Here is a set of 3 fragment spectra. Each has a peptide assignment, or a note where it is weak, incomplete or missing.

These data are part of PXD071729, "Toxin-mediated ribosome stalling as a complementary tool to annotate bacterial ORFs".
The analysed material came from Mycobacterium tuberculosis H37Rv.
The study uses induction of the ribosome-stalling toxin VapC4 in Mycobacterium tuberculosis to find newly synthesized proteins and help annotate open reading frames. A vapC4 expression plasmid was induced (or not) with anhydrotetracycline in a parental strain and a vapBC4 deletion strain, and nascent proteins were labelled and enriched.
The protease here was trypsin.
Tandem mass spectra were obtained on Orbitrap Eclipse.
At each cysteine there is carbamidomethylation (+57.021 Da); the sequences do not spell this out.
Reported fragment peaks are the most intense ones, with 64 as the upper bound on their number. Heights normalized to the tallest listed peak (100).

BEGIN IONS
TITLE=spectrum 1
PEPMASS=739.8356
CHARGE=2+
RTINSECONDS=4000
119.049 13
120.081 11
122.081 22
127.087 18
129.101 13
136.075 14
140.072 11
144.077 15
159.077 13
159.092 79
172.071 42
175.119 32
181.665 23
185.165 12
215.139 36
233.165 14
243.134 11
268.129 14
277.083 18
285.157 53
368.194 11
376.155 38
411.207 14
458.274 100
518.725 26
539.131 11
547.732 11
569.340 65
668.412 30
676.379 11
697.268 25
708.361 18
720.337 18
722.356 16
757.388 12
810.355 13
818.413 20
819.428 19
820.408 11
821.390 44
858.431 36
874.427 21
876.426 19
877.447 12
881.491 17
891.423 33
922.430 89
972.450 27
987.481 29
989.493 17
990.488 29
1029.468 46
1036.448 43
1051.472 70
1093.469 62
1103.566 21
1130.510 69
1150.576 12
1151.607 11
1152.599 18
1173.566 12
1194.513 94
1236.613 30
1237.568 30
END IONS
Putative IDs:
1) NGITGPELM[Oxidation]DEMR | toss-up
2) NGITGPELMDEM[Oxidation]R | toss-up
The site of the modification is ambiguous.
Protein: Thioredoxin reductase (trxB, P9WHH1) | Protein's organism: Mycobacterium tuberculosis
Annotation (first sequence):
a2	144.077
b2	172.071
y1	175.119
b3-NH3	268.129
b3	285.157
b4-H2O	368.194
int. LM[Oxidation]D	376.155
y8 2+	518.725
y5	697.268
y6	810.355
y8-CH4SO	972.450
y9-CH4SO	1029.468
y8	1036.448
y9	1093.469
y10-CH4SO	1130.510
y10	1194.513
Apparently also in the isolation window: ELWETTM[Oxidation]DPSVR/2 at m/z 740.34, with b2 243.134, y4 458.274, y6 720.337, y7 821.390, y8 922.430, y9 1051.472

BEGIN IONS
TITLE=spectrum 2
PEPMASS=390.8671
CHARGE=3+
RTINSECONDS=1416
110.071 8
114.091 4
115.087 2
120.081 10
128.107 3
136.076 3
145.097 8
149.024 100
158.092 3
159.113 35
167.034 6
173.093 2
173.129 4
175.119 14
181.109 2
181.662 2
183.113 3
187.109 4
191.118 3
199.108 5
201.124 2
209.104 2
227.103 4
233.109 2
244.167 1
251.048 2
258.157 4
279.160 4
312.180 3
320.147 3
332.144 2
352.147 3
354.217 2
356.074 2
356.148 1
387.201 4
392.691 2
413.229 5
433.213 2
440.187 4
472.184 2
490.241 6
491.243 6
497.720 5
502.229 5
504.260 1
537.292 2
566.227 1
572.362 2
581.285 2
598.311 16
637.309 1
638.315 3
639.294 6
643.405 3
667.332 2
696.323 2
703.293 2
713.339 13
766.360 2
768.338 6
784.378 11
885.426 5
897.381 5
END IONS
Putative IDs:
1) SVVTADGQTHR | near certain
Modified residues: none | Calculated mass: 1169.5789 Da | Bonds covered: 8 of 10 | Protein: Thioredoxin reductase (trxB, P9WHH1) | Protein's organism: Mycobacterium tuberculosis
Annotation:
H immonium	110.071
y1-NH3	158.092
a2	159.113
y1	175.119
b2	187.109
y2	312.180
y7 2+	392.691
y3	413.229
y5-NH3	581.285
y5	598.311
y6	713.339
y7-H2O	766.360
y7	784.378
y8	885.426

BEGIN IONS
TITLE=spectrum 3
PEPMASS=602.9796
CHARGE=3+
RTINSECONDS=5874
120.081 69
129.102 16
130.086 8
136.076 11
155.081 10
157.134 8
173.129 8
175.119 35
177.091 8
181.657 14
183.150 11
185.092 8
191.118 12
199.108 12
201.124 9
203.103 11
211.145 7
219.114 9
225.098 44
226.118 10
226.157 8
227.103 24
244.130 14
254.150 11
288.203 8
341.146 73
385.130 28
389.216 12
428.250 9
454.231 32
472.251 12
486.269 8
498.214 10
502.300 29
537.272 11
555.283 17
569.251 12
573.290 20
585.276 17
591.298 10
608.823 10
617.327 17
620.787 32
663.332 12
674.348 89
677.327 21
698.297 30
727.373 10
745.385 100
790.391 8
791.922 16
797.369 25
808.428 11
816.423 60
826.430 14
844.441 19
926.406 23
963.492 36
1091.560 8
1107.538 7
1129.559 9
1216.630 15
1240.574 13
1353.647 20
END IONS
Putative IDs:
1) TTSTSLPGVFAAGDLVDR | near certain
Modified residues: none | Calculated mass: 1805.9159 Da | Bonds covered: 9 of 17 | Protein: Thioredoxin reductase (trxB, P9WHH1) | Protein's organism: Mycobacterium tuberculosis
Annotation:
F immonium	120.081
int. PG	155.081
int. SL-CO	173.129
y1	175.119
int. LP-CO	183.150
b2-H2O	185.092
int. FA-CO	191.118
int. SL	201.124
b2	203.103
int. LP	211.145
int. FA	219.114
int. PGV	254.150
y3	389.216
y4	502.300
b6-H2O	573.290
b6	591.298
y12 2+	608.823
y5	617.327
y6	674.348
b8-H2O	727.373
y8	816.423
b9-H2O	826.430
b9	844.441
y9	963.492
y12	1216.630